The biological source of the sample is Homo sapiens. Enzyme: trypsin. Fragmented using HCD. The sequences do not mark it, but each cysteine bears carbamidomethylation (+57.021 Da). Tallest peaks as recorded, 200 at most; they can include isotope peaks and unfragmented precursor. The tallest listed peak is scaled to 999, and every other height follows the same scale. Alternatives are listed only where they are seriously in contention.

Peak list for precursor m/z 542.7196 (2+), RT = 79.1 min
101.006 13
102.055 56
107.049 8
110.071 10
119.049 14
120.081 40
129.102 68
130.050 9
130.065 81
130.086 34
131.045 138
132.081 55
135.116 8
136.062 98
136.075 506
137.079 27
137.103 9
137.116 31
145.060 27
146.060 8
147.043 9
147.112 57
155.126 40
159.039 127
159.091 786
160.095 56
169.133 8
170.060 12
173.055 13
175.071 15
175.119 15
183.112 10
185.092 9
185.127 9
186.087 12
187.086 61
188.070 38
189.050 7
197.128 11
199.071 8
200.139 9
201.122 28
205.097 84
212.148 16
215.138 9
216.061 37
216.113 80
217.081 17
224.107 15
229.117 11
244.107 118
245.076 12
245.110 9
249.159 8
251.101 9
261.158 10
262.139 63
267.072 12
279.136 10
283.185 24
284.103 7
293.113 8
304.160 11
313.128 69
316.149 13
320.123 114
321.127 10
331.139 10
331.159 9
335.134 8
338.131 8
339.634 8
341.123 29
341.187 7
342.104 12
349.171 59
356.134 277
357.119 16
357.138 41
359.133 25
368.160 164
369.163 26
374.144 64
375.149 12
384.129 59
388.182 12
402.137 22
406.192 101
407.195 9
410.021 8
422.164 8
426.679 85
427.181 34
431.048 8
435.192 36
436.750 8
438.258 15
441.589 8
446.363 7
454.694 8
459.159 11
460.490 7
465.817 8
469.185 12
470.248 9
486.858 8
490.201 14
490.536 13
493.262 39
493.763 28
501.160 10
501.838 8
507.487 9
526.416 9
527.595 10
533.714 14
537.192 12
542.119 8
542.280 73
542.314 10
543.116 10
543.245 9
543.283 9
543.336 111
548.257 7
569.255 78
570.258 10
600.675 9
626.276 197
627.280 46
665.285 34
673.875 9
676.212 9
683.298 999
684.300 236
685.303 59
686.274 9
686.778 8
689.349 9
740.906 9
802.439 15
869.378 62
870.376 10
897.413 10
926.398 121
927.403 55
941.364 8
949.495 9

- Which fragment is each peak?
  129.102  y1-H2O
130.086  y1-NH3
131.045  a1
136.075  immonium Y
137.079  immonium Y 13C
145.060  int(GS)
147.112  y1
159.039  b1
159.091  immonium W
160.095  immonium W 13C
216.061  b2
216.113  int(GW-CO)
244.107  int(GW)
245.110  int(GW) 13C
262.139  y2
331.159  y3-H2O
335.134  int(GGYG)
349.171  y3
374.144  a3
375.149  a3 13C
384.129  b3-H2O
388.182  y4-H2O
402.137  b3
406.192  y4
407.195  y4 13C
426.679  y8-NH3^2
427.181  y8-NH3^2 13C
435.192  y8^2
454.694  y9-H2O^2
459.159  b4
533.714  parent-H2O^2
569.255  y5
570.258  y5 13C
626.276  y6
627.280  y6 13C
665.285  y7-H2O
683.298  y7
684.300  y7 13C
685.303  y7 13C2
869.378  y8
870.376  y8 13C
926.398  y9
927.403  y9 13C

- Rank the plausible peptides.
  (carb)-DGWGGYGSDK
How sure: 0.99